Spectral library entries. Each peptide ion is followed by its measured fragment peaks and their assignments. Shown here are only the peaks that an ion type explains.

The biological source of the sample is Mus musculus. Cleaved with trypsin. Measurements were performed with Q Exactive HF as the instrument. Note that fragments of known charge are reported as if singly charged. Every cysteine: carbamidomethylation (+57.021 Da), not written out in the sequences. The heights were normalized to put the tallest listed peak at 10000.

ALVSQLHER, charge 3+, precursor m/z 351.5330
101.071 2057 (Q immonium); 102.055 435 (E immonium);
110.072 1756 (H immonium); 112.087 311 (R-NH3 immonium);
157.134 10000 (a2); 158.092 420 (y1-NH3);
175.119 5288 (y1); 185.128 2371 (b2);
304.161 1217 (y2); 434.735 267 (y7 2+);
441.220 2564 (y3); 554.304 2447 (y4);
682.362 1381 (y5); 769.396 4045 (y6)
Confidence in the match: 0.99

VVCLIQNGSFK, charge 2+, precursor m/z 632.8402
101.072 252 (Q immonium); 133.043 4939 (C(cam) immonium);
147.113 305 (y1); 171.149 10000 (a2);
199.144 2715 (b2); 246.127 4233 (int CL-CO);
260.107 573 (int VC); 274.122 2256 (int CL);
359.175 4004 (b3); 387.206 922 (int CLI);
438.235 578 (y4); 552.279 1849 (y5);
663.310 781 (y6-NH3); 680.336 2179 (y6);
793.420 5552 (y7); 906.505 2253 (y8);
1066.535 5781 (y9)
Confidence in the match: 0.99

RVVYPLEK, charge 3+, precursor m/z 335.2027
129.103 1202 (y1-H2O); 130.087 604 (y1-NH3);
136.076 10000 (Y immonium); 147.113 1184 (y1);
183.150 1260 (int PL-CO); 211.145 1285 (int PL);
215.139 302 (int LE-CO); 228.182 878 (a2);
243.135 176 (int LE); 243.650 1037 (y4 2+);
256.177 1810 (b2); 258.145 1547 (y2-H2O);
276.156 1088 (y2); 327.251 4185 (a3);
337.235 132 (b3-H2O); 340.188 732 (int PLE);
355.246 6758 (b3); 389.240 1152 (y3);
486.293 2683 (y4); 490.315 1215 (a4);
518.310 1356 (b4)
Confidence in the match: 0.99

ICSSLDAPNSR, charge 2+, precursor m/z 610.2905
133.043 1004 (C(cam) immonium); 175.119 544 (y1);
246.127 1649 (a2); 274.121 4533 (b2);
317.091 868 (int CSS-H2O); 335.101 553 (int CSS);
361.153 506 (b3); 430.174 1041 (b4-H2O);
448.185 345 (b4); 456.220 968 (y4-NH3);
473.246 3642 (y4); 544.283 10000 (y5);
659.309 5018 (y6); 772.392 1418 (y7);
859.425 2968 (y8); 928.447 362 (y9-H2O);
946.456 9309 (y9); 1106.485 1093 (y10)
Confidence in the match: 0.99